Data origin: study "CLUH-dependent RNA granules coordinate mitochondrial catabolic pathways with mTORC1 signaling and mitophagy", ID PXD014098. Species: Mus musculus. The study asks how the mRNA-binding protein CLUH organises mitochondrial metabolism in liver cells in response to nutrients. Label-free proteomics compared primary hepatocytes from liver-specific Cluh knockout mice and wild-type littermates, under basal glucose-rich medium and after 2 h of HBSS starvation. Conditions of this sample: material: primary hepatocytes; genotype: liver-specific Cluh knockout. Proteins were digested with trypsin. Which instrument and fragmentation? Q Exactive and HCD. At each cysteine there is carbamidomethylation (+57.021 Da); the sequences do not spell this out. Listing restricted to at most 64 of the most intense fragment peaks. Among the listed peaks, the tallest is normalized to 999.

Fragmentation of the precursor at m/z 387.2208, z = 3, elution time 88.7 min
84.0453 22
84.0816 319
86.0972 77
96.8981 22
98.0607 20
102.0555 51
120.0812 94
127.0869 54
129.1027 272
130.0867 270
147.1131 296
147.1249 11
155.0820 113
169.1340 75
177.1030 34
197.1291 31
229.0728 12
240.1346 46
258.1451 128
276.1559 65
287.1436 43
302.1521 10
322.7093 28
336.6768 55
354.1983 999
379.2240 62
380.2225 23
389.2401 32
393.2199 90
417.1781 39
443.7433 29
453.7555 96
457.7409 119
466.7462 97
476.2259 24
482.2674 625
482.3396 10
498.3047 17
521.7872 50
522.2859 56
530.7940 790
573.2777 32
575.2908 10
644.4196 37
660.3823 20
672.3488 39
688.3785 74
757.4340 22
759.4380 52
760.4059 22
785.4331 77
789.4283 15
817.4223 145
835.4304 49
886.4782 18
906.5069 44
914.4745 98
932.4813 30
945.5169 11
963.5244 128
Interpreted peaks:
mz,ion
147.1131,y(1)
276.1559,y(2)
389.2401,y(3)
322.7093,y(5) 2+
759.4380,y(6)
380.2225,y(6) 2+
906.5069,y(7)
453.7555,y(7) 2+
963.5244,y(8)
482.2674,y(8) 2+
530.7940,y(9) 2+
354.1983,y(9) 3+
197.1291,b(2)
672.3488,b(6)
336.6768,b(6) 2+
129.1027,y(1)-H2O
130.0867,y(1)-NH3
258.1451,y(2)-H2O
945.5169,y(8)-H2O
521.7872,y(9)-H2O 2+
522.2859,y(9)-NH3 2+
169.1340,a(2)
127.0869,internal PG-CO
155.0820,internal PG
302.1521,internal PGF
417.1781,internal PGFD
476.2259,internal GFDR
498.3047,internal RVLE
573.2777,internal PGFDR
84.0453,immonium E-H2O
84.0816,immonium K-NH3
86.0972,immonium L/I
102.0555,immonium E
120.0812,immonium F
What it could be:
* VPGFDRVLEK - 0.99
Bond coverage: 9 of 9
Protein's organism: Mus musculus
Residues the ladder does not order: none